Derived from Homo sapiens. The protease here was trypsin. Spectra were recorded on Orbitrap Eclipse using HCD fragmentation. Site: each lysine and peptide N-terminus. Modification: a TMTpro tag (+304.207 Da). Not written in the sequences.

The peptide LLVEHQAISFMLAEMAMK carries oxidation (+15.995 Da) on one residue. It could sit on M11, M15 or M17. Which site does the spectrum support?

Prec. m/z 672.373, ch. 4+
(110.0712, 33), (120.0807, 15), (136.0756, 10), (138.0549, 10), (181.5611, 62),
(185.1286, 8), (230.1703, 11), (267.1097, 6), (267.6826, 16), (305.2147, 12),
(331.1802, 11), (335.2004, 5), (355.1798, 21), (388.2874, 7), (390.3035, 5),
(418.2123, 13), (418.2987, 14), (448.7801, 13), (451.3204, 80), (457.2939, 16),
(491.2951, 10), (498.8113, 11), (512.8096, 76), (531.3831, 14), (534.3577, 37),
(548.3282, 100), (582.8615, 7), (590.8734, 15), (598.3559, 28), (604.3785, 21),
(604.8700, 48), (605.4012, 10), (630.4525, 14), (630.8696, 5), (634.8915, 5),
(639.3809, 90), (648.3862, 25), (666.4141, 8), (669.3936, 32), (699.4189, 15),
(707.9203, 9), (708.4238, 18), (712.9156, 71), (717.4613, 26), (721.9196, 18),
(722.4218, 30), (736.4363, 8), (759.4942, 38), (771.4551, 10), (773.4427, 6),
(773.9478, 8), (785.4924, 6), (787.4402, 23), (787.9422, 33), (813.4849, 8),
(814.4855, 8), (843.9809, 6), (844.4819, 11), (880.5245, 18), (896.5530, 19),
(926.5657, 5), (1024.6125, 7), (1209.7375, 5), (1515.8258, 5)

Putting the modification on M17 matches y(3) 2+ at 335.2004, y(2) at 598.3559 and y(3) at 669.3936; putting it on M15 does not. Agreement with y(2) at 598.3559, y(3) at 669.3936 and b(12) 2+ at 843.9809 is found for M17 but not for M11. M17 bears the modification, and the peptide is LLVEHQAISFMLAEMAM[Oxidation]K.

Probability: 99%
Labelled peaks:
451.32 → y(1)
598.36 → y(2)
669.39 → y(3)
335.20 → y(3) 2+
418.30 → b(1)
531.38 → b(2)
630.45 → b(3)
759.49 → b(4)
896.55 → b(5)
448.78 → b(5) 2+
1024.61 → b(6)
512.81 → b(6) 2+
548.33 → b(7) 2+
604.87 → b(8) 2+
648.39 → b(9) 2+
721.92 → b(10) 2+
787.44 → b(11) 2+
843.98 → b(12) 2+
534.36 → y(2)-CH4SO
605.40 → y(3)-CH4SO
736.44 → y(4)-CH4SO
639.38 → b(9)-H2O 2+
712.92 → b(10)-H2O 2+
390.30 → a(1)
185.13 → int(AI)
267.11 → int(EH)
110.07 → imm H
120.08 → imm F
305.21 → cleaved tag
722.42 → b(10) 2+ 13C
787.94 → b(11) 2+ 13C
844.48 → b(12) 2+ 13C